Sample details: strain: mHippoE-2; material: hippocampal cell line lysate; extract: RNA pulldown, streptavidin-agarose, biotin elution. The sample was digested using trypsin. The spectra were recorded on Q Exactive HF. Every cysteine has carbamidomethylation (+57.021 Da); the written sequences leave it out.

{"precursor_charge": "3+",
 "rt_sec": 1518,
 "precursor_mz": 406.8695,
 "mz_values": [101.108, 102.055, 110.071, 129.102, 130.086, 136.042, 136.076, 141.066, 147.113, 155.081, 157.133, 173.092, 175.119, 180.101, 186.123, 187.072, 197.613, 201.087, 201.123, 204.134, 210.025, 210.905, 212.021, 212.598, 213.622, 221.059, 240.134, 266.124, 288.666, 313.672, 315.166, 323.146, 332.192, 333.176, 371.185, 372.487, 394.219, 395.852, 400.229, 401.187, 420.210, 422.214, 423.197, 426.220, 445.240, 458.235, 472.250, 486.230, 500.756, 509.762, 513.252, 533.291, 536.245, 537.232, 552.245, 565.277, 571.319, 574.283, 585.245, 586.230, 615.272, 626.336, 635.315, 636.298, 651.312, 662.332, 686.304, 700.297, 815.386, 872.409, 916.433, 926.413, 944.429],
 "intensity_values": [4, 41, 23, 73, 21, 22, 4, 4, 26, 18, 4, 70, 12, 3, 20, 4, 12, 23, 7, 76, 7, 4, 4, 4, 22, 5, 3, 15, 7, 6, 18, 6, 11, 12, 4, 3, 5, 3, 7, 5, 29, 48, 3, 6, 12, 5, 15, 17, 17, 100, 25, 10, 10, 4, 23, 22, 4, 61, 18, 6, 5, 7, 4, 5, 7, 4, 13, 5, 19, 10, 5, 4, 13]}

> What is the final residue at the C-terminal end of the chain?
Residue: lysine (K).

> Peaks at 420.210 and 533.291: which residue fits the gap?
Here the gap is 113.081, a match for leucine or isoleucine (L/I) with its residue mass of 113.084.

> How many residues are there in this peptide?
Peptide length = 11 residues.

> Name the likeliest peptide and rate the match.
AEERAELSEGK (99%)

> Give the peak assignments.
y9++ (509.762) | y2 (204.134) | y1-H2O (129.102) | a2 (173.092) | y10++ (574.283) | immonium E (102.055) | y4 (420.210) | y1 (147.113) | b2 (201.087) | y10-H2O++ (565.277) | y1-NH3 (130.086) | y2-H2O (186.123) | y3-H2O (315.166) | y9-H2O++ (500.756) | b4 (486.230) | b6 (686.304) | y3 (333.176) | y8++ (445.240) | y5 (533.291) | int. LS (201.123) | a4 (458.235) | immonium K (101.108) | int. EG (187.072) | y6 (662.332)